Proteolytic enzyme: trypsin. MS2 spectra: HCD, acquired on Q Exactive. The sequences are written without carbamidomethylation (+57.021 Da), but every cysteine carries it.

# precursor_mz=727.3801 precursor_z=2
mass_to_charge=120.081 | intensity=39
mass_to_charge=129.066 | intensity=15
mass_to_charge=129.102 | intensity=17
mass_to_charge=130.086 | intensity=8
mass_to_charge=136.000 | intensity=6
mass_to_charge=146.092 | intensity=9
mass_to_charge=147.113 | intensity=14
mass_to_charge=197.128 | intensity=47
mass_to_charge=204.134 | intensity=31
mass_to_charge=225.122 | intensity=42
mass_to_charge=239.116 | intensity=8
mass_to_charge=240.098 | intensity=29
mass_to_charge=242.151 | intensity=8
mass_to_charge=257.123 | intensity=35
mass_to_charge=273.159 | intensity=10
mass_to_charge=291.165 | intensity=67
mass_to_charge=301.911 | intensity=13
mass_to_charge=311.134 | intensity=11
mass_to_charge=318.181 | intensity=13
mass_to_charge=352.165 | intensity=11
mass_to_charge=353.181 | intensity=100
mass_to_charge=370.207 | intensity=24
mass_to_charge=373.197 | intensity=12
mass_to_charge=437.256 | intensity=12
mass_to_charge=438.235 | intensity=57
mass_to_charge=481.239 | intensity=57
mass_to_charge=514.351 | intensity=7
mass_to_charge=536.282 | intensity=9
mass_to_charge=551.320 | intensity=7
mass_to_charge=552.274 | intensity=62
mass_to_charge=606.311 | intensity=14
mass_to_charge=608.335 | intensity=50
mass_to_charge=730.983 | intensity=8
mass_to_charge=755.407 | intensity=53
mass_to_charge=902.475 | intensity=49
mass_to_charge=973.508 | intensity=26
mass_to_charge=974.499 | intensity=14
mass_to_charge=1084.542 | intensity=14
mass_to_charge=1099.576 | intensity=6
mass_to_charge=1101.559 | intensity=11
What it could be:
  [-17.0265]-QIQQAFFGLFSGK (confidence 0.99)
Mods: cyclisation to pyroglutamate on the N-terminus
Chemical formula: C70H100N16O18
Calculated monoisotopic mass: 1452.7402 Da
Mass error: +3.8 ppm
Bonds covered: 11 of 12
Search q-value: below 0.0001
Neutral mass: 1452.746 Da
Fragment assignments: b3 = 353.181, y3 = 291.165, b5 = 552.274, y4 = 438.235, b4 = 481.239, y7 = 755.407, y6 = 608.335, y8 = 902.475, a2 = 197.128, b2 = 225.122, imm(F) = 120.081, internal-QQ = 257.123, y2 = 204.134, y9 = 973.508, internal-IQQ = 370.207, y1-H2O = 129.102, y10-NH3 = 1084.542, y1 = 147.113, y11-H2O++ = 606.311, internal-FGL = 318.181, internal-FFG = 352.165, y10 = 1101.559, y3-H2O = 273.159, y1-NH3 = 130.086, internal-IQ = 242.151, y5 = 551.320